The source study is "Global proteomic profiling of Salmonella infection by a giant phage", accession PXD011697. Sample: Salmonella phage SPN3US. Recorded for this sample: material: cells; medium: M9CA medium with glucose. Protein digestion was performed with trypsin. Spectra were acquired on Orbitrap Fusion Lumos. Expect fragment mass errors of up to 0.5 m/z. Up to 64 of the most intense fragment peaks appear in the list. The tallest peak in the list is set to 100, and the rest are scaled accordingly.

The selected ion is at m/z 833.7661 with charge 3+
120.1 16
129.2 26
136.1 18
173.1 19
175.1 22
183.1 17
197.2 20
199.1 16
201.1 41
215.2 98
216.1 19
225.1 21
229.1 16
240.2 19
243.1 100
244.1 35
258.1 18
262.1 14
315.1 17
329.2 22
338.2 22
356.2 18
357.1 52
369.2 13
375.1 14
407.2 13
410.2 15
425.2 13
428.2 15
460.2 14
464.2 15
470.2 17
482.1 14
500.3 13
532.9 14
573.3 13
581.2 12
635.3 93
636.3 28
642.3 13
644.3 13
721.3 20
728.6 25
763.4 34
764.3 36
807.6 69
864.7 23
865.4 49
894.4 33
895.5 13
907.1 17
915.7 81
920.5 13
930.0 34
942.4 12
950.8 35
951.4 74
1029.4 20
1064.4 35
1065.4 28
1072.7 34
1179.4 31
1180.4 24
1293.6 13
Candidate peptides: {"ELLSGVATN(deam)SAYLDGLMKPYLSR": "likely, 75%"}
Observed mass: 2498.276 Da
Peaks accounted for: 136.1 immonium Y, 175.1 y1, 215.2 a2, 225.1 b2-H2O, 243.1 b2, 262.1 y2, 338.2 b3-H2O, 356.2 b3, 357.1 y3-H2O, 375.1 y3, 425.2 b4-H2O, 482.1 b5-H2O, 500.3 b5, 581.2 b6-H2O, 635.3 y5, 636.3 y5 isotope, 642.3 a7, 728.6 y12^2+, 763.4 y6, 764.3 y13^2+, 807.6 y14^2+, 865.4 y15^2+, 894.4 y7, 895.5 y7 isotope, 915.7 y16^2+, 951.4 y17^2+, 1029.4 y19^2+, 1064.4 y9, 1065.4 y9 isotope, 1072.7 y20^2+, 1179.4 y10, 1180.4 y10 isotope